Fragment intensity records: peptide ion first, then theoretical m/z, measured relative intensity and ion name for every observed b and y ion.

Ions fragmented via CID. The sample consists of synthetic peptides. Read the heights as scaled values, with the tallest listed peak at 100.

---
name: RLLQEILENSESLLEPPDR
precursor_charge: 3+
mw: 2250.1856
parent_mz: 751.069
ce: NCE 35
ions:
- [242.629, 1, "y4++"]
- [256.171, 1, "b4++"]
- [270.192, 1, "b2"]
- [290.146, 1, "y2"]
- [307.151, 1, "y5++"]
- [320.692, 1, "b5++"]
- [377.235, 1, "b6++"]
- [383.277, 1, "b3"]
- [387.199, 1, "y3"]
- [463.751, 1, "y8++"]
- [484.251, 77, "y4"]
- [498.298, 1, "b8++"]
- [511.335, 1, "b4"]
- [528.272, 1, "y9++"]
- [555.319, 1, "b9++"]
- [571.788, 1, "y10++"]
- [598.835, 1, "b10++"]
- [613.294, 17, "y5"]
- [628.810, 1, "y11++"]
- [640.378, 2, "b5"]
- [663.357, 4, "b11++"]
- [693.331, 2, "y12++"]
- [706.873, 6, "b12++"]
- [726.378, 10, "y6"]
- [763.415, 9, "b13++"]
- [806.415, 3, "y14++"]
- [819.957, 22, "b14++"]
- [839.462, 2, "y7"]
- [866.546, 3, "b7"]
- [870.936, 8, "y15++"]
- [884.478, 100, "b15++"]
- [926.494, 3, "y8"]
- [934.965, 1, "y16++"]
- [981.531, 1, "b17++"]
- [991.507, 1, "y17++"]
- [995.588, 2, "b8"]
- [1039.044, 1, "b18++"]
- [1055.537, 1, "y9"]
- [1109.631, 1, "b9"]
- [1142.569, 1, "y10"]
- [1196.663, 1, "b10"]
- [1256.612, 1, "y11"]
- [1325.706, 1, "b11"]
- [1385.654, 1, "y12"]
- [1412.738, 1, "b12"]
- [1525.822, 1, "b13"]
- [1611.822, 1, "y14"]
- [1767.949, 1, "b15"]

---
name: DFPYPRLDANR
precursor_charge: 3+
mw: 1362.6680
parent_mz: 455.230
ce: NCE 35
ions:
- [175.119, 1, "y1"]
- [263.103, 12, "b2"]
- [289.162, 1, "y2"]
- [294.659, 1, "y5++"]
- [360.155, 1, "b3"]
- [360.199, 1, "y3"]
- [372.709, 1, "y6++"]
- [388.690, 1, "b6++"]
- [421.236, 3, "y7++"]
- [445.232, 1, "b7++"]
- [475.226, 1, "y4"]
- [502.745, 3, "b8++"]
- [502.767, 3, "y8++"]
- [523.219, 1, "b4"]
- [551.294, 100, "y9++"]
- [588.310, 1, "y5"]
- [620.271, 1, "b5"]
- [624.828, 1, "y10++"]
- [744.411, 1, "y6"]
- [776.373, 1, "b6"]

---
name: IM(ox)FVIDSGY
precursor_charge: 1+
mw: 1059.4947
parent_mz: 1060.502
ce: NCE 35
ions:
- [326.135, 1, "y3"]
- [408.195, 15, "b3"]
- [441.162, 2, "y4"]
- [507.264, 49, "b4"]
- [554.246, 9, "y5"]
- [620.348, 40, "b5"]
- [653.314, 12, "y6"]
- [735.375, 29, "b6"]
- [800.383, 26, "y7"]
- [822.407, 33, "b7"]
- [879.428, 100, "b8"]
- [947.418, 3, "y8"]

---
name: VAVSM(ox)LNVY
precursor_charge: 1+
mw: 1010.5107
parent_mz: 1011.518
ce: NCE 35
ions:
- [357.213, 1, "b4"]
- [395.193, 1, "y3"]
- [504.249, 2, "b5"]
- [508.277, 1, "y4"]
- [617.333, 7, "b6"]
- [655.312, 2, "y5"]
- [731.376, 19, "b7"]
- [742.344, 7, "y6"]
- [830.444, 100, "b8"]
- [841.412, 4, "y7"]
- [912.450, 1, "y8"]

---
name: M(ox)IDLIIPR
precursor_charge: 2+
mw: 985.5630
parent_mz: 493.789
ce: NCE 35
ions:
- [175.119, 6, "y1"]
- [261.127, 33, "b2"]
- [272.172, 89, "y2"]
- [306.216, 1, "y5++"]
- [376.154, 33, "b3"]
- [385.256, 80, "y3"]
- [420.271, 4, "y7++"]
- [489.238, 1, "b4"]
- [498.340, 7, "y4"]
- [602.322, 59, "b5"]
- [611.424, 26, "y5"]
- [715.406, 52, "b6"]
- [726.451, 100, "y6"]
- [812.459, 2, "b7"]
- [839.535, 6, "y7"]

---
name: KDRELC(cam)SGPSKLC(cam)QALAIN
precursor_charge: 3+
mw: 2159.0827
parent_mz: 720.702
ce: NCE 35
ions:
- [244.129, 1, "b2"]
- [246.145, 2, "y2"]
- [265.140, 1, "b4++"]
- [317.182, 3, "y3"]
- [400.230, 1, "b3"]
- [401.697, 2, "b6++"]
- [430.266, 1, "y4"]
- [445.213, 3, "b7++"]
- [473.724, 2, "b8++"]
- [501.303, 2, "y5"]
- [515.789, 1, "y9++"]
- [522.251, 2, "b9++"]
- [529.273, 2, "b4"]
- [559.305, 2, "y10++"]
- [565.767, 3, "b10++"]
- [629.814, 14, "b11++"]
- [636.342, 4, "y12++"]
- [642.357, 6, "b5"]
- [686.356, 8, "b12++"]
- [766.371, 7, "b13++"]
- [789.392, 2, "y7"]
- [802.388, 4, "b6"]
- [816.416, 3, "y15++"]
- [830.401, 10, "b14++"]
- [865.919, 14, "b15++"]
- [880.937, 1, "y16++"]
- [889.420, 5, "b7"]
- [902.476, 5, "y8"]
- [922.461, 40, "b16++"]
- [946.441, 2, "b8"]
- [957.980, 100, "b17++"]
- [958.988, 23, "y17++"]
- [1014.522, 42, "b18++"]
- [1016.501, 22, "y18++"]
- [1030.571, 1, "y9"]
- [1043.494, 1, "b9"]
- [1117.603, 1, "y10"]
- [1214.656, 1, "y11"]
- [1258.621, 1, "b11"]
- [1358.710, 1, "y13"]
- [1659.794, 1, "b14"]

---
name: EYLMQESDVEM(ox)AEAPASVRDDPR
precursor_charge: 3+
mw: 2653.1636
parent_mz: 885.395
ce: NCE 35
ions:
- [272.172, 55, "y2"]
- [293.113, 7, "b2"]
- [379.201, 1, "y6++"]
- [387.199, 4, "y3"]
- [406.197, 12, "b3"]
- [422.717, 1, "y7++"]
- [458.236, 2, "y8++"]
- [502.226, 2, "y4"]
- [506.762, 16, "y9++"]
- [537.238, 6, "b4"]
- [542.281, 15, "y10++"]
- [606.802, 5, "y11++"]
- [642.321, 10, "y12++"]
- [658.327, 1, "y5"]
- [665.296, 4, "b5"]
- [715.838, 9, "y13++"]
- [757.395, 3, "y6"]
- [780.360, 22, "y14++"]
- [794.339, 11, "b6"]
- [829.894, 18, "y15++"]
- [844.427, 5, "y7"]
- [915.464, 3, "y8"]
- [930.923, 85, "y17++"]
- [995.445, 84, "y18++"]
- [996.398, 41, "b8"]
- [1012.517, 4, "y9"]
- [1059.474, 75, "y19++"]
- [1083.554, 2, "y10"]
- [1095.466, 5, "b9"]
- [1124.994, 68, "y20++"]
- [1181.536, 31, "y21++"]
- [1192.007, 100, "b21++"]
- [1212.597, 1, "y11"]
- [1224.509, 2, "b10"]
- [1283.634, 1, "y12"]
- [1371.544, 2, "b11"]
- [1571.624, 5, "b13"]
- [1642.661, 15, "b14"]
- [1897.783, 1, "b17"]
- [1996.851, 2, "b18"]

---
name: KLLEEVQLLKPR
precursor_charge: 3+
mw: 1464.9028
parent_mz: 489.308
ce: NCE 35
ions:
- [175.119, 2, "y1"]
- [178.139, 1, "b3++"]
- [200.637, 1, "y3++"]
- [242.186, 3, "b2"]
- [257.179, 2, "y4++"]
- [272.172, 15, "y2"]
- [307.181, 1, "b5++"]
- [313.721, 3, "y5++"]
- [355.270, 2, "b3"]
- [356.716, 2, "b6++"]
- [377.750, 3, "y6++"]
- [400.267, 18, "y3"]
- [420.745, 2, "b7++"]
- [427.285, 11, "y7++"]
- [491.806, 2, "y8++"]
- [513.351, 22, "y4"]
- [556.327, 21, "y9++"]
- [612.869, 97, "y10++"]
- [613.356, 97, "b5"]
- [626.435, 16, "y5"]
- [669.411, 100, "y11++"]
- [712.424, 8, "b6"]
- [754.493, 5, "y6"]
- [840.483, 6, "b7"]
- [853.562, 2, "y7"]
- [953.567, 3, "b8"]
- [982.604, 1, "y8"]
- [1066.651, 1, "b9"]
- [1111.647, 1, "y9"]
- [1224.731, 1, "y10"]

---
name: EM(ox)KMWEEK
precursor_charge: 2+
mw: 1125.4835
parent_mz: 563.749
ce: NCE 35
ions:
- [268.614, 1, "b4++"]
- [276.155, 71, "y2"]
- [277.085, 14, "b2"]
- [296.142, 1, "y4++"]
- [361.654, 1, "b5++"]
- [361.663, 1, "y5++"]
- [405.180, 18, "b3"]
- [405.198, 18, "y3"]
- [425.710, 20, "y6++"]
- [426.175, 20, "b6++"]
- [499.228, 100, "y7++"]
- [536.221, 9, "b4"]
- [591.277, 57, "y4"]
- [722.300, 61, "b5"]
- [722.318, 61, "y5"]
- [850.413, 45, "y6"]
- [851.343, 52, "b6"]
- [980.385, 13, "b7"]
- [997.448, 1, "y7"]

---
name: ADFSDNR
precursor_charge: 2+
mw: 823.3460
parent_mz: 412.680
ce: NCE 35
ions:
- [175.119, 11, "y1"]
- [187.071, 35, "b2"]
- [246.114, 1, "y4++"]
- [289.162, 25, "y2"]
- [319.648, 76, "y5++"]
- [334.140, 30, "b3"]
- [377.162, 12, "y6++"]
- [404.189, 92, "y3"]
- [421.172, 5, "b4"]
- [491.221, 61, "y4"]
- [536.199, 15, "b5"]
- [638.289, 100, "y5"]
- [650.242, 5, "b6"]
- [753.316, 4, "y6"]

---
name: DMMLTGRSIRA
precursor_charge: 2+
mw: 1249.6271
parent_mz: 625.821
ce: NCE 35
ions:
- [246.156, 1, "y2"]
- [247.075, 4, "b2"]
- [330.201, 1, "y6++"]
- [359.240, 1, "y3"]
- [378.115, 4, "b3"]
- [380.725, 1, "y7++"]
- [403.188, 1, "b7++"]
- [437.267, 3, "y8++"]
- [446.272, 3, "y4"]
- [446.704, 3, "b8++"]
- [491.199, 2, "b4"]
- [502.787, 3, "y9++"]
- [503.246, 3, "b9++"]
- [568.307, 100, "y10++"]
- [581.297, 13, "b10++"]
- [592.247, 1, "b5"]
- [602.373, 1, "y5"]
- [649.268, 1, "b6"]
- [659.395, 1, "y6"]
- [760.442, 1, "y7"]
- [805.370, 2, "b7"]
- [873.526, 1, "y8"]
- [892.402, 1, "b8"]
- [1004.567, 1, "y9"]
- [1005.486, 3, "b9"]
- [1135.607, 1, "y10"]
- [1161.587, 1, "b10"]

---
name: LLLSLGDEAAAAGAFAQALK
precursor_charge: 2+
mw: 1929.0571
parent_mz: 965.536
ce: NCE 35
ions:
- [331.234, 4, "y3"]
- [340.259, 1, "b3"]
- [427.292, 2, "b4"]
- [459.293, 7, "y4"]
- [474.269, 1, "y10++"]
- [530.330, 11, "y5"]
- [540.376, 4, "b5"]
- [545.306, 1, "y12++"]
- [597.397, 3, "b6"]
- [667.341, 1, "y14++"]
- [677.398, 24, "y6"]
- [695.852, 1, "y15++"]
- [712.424, 6, "b7"]
- [748.435, 16, "y7"]
- [752.394, 5, "y16++"]
- [795.910, 6, "y17++"]
- [805.457, 100, "y8"]
- [841.467, 6, "b8"]
- [852.452, 15, "y18++"]
- [876.494, 70, "y9"]
- [908.994, 1, "y19++"]
- [912.504, 13, "b9"]
- [947.531, 77, "y10"]
- [983.541, 10, "b10"]
- [1018.568, 48, "y11"]
- [1054.578, 21, "b11"]
- [1089.605, 31, "y12"]
- [1125.615, 28, "b12"]
- [1182.636, 8, "b13"]
- [1218.648, 12, "y13"]
- [1253.674, 11, "b14"]
- [1333.675, 12, "y14"]
- [1390.696, 41, "y15"]
- [1400.742, 7, "b15"]
- [1471.779, 6, "b16"]
- [1503.780, 8, "y16"]
- [1590.812, 5, "y17"]
- [1599.838, 7, "b17"]
- [1670.875, 5, "b18"]
- [1703.896, 1, "y18"]
- [1783.959, 7, "b19"]